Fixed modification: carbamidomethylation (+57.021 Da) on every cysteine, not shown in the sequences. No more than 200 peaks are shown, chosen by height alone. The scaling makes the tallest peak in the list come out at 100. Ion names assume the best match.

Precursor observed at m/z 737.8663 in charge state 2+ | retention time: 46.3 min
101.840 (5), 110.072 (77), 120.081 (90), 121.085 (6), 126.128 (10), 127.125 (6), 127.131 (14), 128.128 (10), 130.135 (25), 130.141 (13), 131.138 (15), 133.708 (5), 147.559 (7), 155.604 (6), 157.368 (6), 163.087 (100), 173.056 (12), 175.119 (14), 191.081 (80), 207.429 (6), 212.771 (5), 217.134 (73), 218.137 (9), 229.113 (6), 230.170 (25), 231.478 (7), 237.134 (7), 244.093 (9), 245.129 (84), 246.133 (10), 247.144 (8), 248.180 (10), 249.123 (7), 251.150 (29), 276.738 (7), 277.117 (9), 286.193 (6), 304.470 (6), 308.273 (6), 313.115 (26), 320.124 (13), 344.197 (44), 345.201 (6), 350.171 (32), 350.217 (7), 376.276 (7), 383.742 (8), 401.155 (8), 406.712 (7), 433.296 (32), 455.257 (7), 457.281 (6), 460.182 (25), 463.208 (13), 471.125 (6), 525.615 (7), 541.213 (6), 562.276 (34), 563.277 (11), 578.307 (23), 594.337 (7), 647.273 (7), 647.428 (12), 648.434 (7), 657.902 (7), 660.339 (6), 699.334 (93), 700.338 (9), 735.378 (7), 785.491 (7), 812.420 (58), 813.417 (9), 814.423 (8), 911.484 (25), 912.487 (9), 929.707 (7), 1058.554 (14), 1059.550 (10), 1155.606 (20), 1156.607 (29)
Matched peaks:
- 175.119: y1 +R
- 463.208: y3 +QC
- 562.276: y4 +V
- 699.334: y5 +H
- 350.171: y5(2+)
- 812.420: y6 +L
- 406.712: y6(2+)
- 911.484: y7 +V
- 1058.554: y8 +F
- 1155.606: y9 +P
- 578.307: y9(2+)
- 191.081: b1 +[Carbamyl]-F
- 320.124: b2 +E
- 163.087: a1
- 217.134: PF-CO internal
- 237.134: HV internal
- 245.129: PF internal
- 247.144: FV internal
- 251.150: LH internal
- 344.197: PFV internal
- 350.217: VLH internal
- 457.281: PFVL internal
- 594.337: PFVLH internal
- 110.072: imm. H
- 120.081: imm. F
- 121.085: imm. F 13C
- 218.137: PF-CO internal 13C
- 246.133: PF internal 13C
- 345.201: PFV internal 13C
- 563.277: y4 13C
- 700.338: y5 13C
- 813.417: y6 13C
- 814.423: y6 13C2
- 912.487: y7 13C
- 1059.550: y8 13C
Candidate: [Carbamyl]-FEPFVLHVQCR
Match probability: 99%
Other contenders: none
Precursor error: -0.4 ppm; Bonds covered: 9 of 10; Protein's organism: Homo sapiens; Observed mass: 1473.718 Da

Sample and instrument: Sample from Homo sapiens. The protease here was trypsin. Fragmentation was done with HCD.